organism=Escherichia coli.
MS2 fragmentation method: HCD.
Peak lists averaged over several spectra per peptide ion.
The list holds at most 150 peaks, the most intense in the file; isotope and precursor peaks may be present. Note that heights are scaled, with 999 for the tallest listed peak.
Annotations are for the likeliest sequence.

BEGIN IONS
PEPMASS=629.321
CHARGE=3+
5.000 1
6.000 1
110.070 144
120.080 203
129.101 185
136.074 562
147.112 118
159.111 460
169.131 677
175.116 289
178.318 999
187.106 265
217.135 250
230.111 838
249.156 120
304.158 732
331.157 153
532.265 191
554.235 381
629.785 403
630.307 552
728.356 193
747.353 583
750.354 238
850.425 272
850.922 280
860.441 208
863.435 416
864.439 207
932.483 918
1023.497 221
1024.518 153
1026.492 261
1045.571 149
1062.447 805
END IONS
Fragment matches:
y1 +R 175.116
y2 +E 304.158
y4 +LN(+0.98) 532.265
y6 +SQ 747.353
y7 +L 860.441
y8 +Y 1023.497
b5 554.235
b7 +PV 750.354
b8 +I 863.435
b9 +Y 1026.492
imm(H) 110.070
imm(Y) 136.074
b8 isotope 864.439
Sequences that fit:
  EMHGVPVIYLSQLN(+0.98)ER (prob. 0.99)
PTMs: deamidation on N14
Intensity explained: 36%
Bond coverage: 8 of 15
Protein: UDP-N-acetylmuramoyl-L-alanyl-D-glutamate--2,6-diaminopimelate ligase (murE, P22188)